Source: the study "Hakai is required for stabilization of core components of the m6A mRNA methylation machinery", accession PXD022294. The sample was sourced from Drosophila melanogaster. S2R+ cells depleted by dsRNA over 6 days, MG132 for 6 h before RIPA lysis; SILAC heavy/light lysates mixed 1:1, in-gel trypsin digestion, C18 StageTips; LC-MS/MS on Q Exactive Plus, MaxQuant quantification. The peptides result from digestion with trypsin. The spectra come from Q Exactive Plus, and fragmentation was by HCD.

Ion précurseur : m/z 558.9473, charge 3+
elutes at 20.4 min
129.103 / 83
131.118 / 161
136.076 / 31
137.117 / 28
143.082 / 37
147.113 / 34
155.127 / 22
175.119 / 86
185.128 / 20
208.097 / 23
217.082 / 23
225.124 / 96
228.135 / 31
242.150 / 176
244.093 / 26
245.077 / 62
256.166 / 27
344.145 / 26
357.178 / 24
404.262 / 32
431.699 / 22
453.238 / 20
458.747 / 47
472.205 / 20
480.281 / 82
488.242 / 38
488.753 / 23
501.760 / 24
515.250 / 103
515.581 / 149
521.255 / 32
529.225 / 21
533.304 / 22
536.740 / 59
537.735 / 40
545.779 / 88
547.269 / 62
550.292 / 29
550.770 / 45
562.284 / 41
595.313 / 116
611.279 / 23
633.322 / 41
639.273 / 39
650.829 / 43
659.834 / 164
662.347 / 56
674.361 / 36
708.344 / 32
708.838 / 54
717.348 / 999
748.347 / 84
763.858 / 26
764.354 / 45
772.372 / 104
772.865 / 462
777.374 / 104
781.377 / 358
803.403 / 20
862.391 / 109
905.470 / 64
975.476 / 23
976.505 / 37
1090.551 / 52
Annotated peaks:
| m/z | ion |
|---|---|
| 175.119 | y1 +R |
| 404.262 | y3 +TK |
| 533.304 | y4 +E |
| 662.347 | y5 +E |
| 777.374 | y6 +D |
| 905.470 | y7 +K |
| 453.238 | y7++ |
| 976.505 | y8 +A |
| 488.753 | y8++ |
| 1090.551 | y9 +N |
| 545.779 | y9++ |
| 595.313 | y10++ +V |
| 659.834 | y11++ +E |
| 717.348 | y12++ +D |
| 781.377 | y13++ +Q |
| 521.255 | y13+++ |
| 242.150 | b2 +IQ |
| 357.178 | b3 +D |
| 650.829 | y11-H2O++ |
| 708.344 | y12-H2O++ |
| 708.838 | y12-NH3++ |
| 772.372 | y13-H2O++ |
| 772.865 | y13-NH3++ |
| 225.124 | b2-NH3 |
| 217.082 | int(DE-CO) |
| 244.093 | int(QD) |
| 245.077 | int(DE) |
| 344.145 | int(DEV) |
| 472.205 | int(QDEV) |
Plausible peptides:
1. IQDEVNAKDEETKR, probability 99%
Mods: none
Formula: C68H115N21O28
Calculated mass: 1673.8220 Da
Error: -1.2 ppm
Backbone bonds with an ion: 12 of 13
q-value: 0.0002
Measured neutral mass: 1673.820 Da